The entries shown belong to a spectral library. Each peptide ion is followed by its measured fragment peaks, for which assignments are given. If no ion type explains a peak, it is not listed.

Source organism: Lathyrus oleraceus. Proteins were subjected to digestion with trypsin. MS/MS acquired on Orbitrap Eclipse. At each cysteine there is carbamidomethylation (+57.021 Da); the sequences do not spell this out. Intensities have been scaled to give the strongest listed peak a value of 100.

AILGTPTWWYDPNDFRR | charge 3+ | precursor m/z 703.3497
    1251.558, int 5 (y9-NH3)
    1065.479, int 6 (y8-NH3)
    962.960, int 100 (y15^2 13C)
    962.460, int 55 (y15^2)
    953.956, int 22 (y15-NH3^2)
    953.455, int 13 (y15-H2O^2)
    906.419, int 70 (y14^2 13C)
    905.918, int 49 (y14^2)
    902.413, int 4 (y7-NH3)
    897.413, int 16 (y14-NH3^2)
    896.912, int 11 (y14-H2O^2)
    877.909, int 10 (y13^2 13C)
    877.407, int 8 (y13^2)
    849.357, int 22 (PTWWYD internal)
    827.385, int 64 (y12^2 13C)
    826.883, int 47 (y12^2)
    818.371, int 6 (y12-NH3^2)
    804.411, int 82 (y6)
    786.401, int 26 (y6-H2O)
    778.859, int 8 (y11^2 13C)
    778.357, int 7 (y11^2)
    727.833, int 10 (y10^2)
    651.258, int 4 (WWYD internal)
    634.795, int 11 (y9^2)
    630.300, int 11 (PNDFR internal)
    571.268, int 4 (PTWW internal)
    541.755, int 4 (y8^2)
    478.289, int 16 (y3)
    402.710, int 41 (y6^2)
    385.188, int 6 (PTW internal)
    373.167, int 4 (WW internal)
    367.177, int 6 (PTW-H2O internal)
    298.213, int 3 (b3)
    272.161, int 6 (LGT internal)
    254.150, int 4 (LGT-H2O internal)
    199.108, int 4 (TP internal)
    185.129, int 21 (b2)
    175.119, int 13 (y1)
    171.113, int 6 (LG internal)
    159.092, int 8 (Imm-W)
    157.133, int 81 (a2)
Confidence: 99%

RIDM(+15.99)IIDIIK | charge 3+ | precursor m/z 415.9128
    922.535, int 2 (b8-CH4SO)
    873.451, int 6 (b7)
    809.452, int 18 (b7-CH4SO)
    714.477, int 6 (y6)
    645.340, int 34 (b5)
    617.345, int 35 (a5)
    601.393, int 37 (y5)
    581.342, int 8 (b5-CH4SO)
    532.256, int 98 (b4)
    488.309, int 51 (y4)
    471.283, int 3 (y4-NH3)
    468.258, int 21 (b4-CH4SO)
    455.287, int 4 (IIDI internal)
    394.581, int 8 (prec-CH4SO^3)
    385.220, int 100 (b3)
    373.282, int 12 (y3)
    368.194, int 3 (b3-NH3)
    367.209, int 3 (b3-H2O)
    342.203, int 26 (IID internal)
    270.192, int 10 (b2)
    266.631, int 13 (b4^2)
    260.197, int 35 (y2)
    257.626, int 3 (b4-H2O^2)
    229.119, int 19 (ID internal)
    227.176, int 2 (II internal)
    201.123, int 26 (ID-CO internal)
    199.181, int 7 (II-CO internal)
    147.113, int 26 (y1)
    130.086, int 18 (y1-NH3)
    129.102, int 17 (y1-H2O)
Confidence: 99%

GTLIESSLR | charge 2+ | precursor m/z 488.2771
    817.478, int 18 (y7)
    704.395, int 66 (y6)
    686.388, int 2 (y6-H2O)
    591.311, int 100 (y5)
    574.286, int 2 (y5-NH3)
    573.301, int 10 (y5-H2O)
    462.268, int 35 (y4)
    445.239, int 2 (y4-NH3)
    385.246, int 2 (b4)
    375.232, int 6 (y3)
    357.249, int 2 (a4)
    288.204, int 2 (y2)
    272.162, int 3 (b3)
    271.177, int 2 (y2-NH3)
    254.151, int 42 (b3-H2O)
    243.135, int 6 (IE internal)
    227.176, int 4 (LI internal)
    225.124, int 3 (IE-H2O internal)
    215.140, int 20 (TL internal)
    199.181, int 19 (LI-CO internal)
    197.129, int 7 (TL-H2O internal)
    187.144, int 3 (TL-CO internal)
    175.119, int 12 (y1)
    159.076, int 4 (b2)
    158.093, int 5 (y1-NH3)
    141.066, int 5 (b2-H2O)
    131.082, int 6 (a2)
    102.055, int 2 (Imm-E)
    86.096, int 54 (Imm-L/I)
    84.044, int 7 (Imm-E-H2O)
Confidence: 99%